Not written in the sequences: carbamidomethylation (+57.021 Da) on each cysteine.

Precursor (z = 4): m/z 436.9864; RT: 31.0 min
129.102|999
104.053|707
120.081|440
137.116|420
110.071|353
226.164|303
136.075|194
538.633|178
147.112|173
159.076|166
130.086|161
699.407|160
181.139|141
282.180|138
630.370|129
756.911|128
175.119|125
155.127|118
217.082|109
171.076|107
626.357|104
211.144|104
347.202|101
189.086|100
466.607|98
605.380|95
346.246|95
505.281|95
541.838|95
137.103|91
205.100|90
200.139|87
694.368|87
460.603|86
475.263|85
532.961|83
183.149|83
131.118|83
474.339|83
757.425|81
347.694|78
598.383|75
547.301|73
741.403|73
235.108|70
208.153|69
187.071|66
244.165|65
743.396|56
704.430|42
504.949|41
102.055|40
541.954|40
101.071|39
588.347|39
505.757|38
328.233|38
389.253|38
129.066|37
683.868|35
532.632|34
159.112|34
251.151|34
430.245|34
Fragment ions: [(147.112, "y1"), (346.246, "y3"), (474.339, "y4"), (605.380, "y5"), (699.407, "y11^2+"), (466.607, "y11^3+"), (504.949, "y12^3+"), (538.633, "y13^3+"), (129.102, "y1-18"), (130.086, "y1-17"), (328.233, "y3-18"), (588.347, "y5-17"), (205.100, "a2"), (430.245, "internal VMKA"), (547.301, "internal DRFK"), (104.053, "imm. M"), (120.081, "imm. F")]
First choice: MTDFDRFKVMKAKK (confidence 99%)
Modified residues: none | Calculated monoisotopic mass: 1743.9164 Da | Protein's organism: Homo sapiens | Order not shown by the fragments: F4-V9, A12-K13

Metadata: Source organism: Homo sapiens. The sample was digested using trypsin. Fragmentation type: HCD.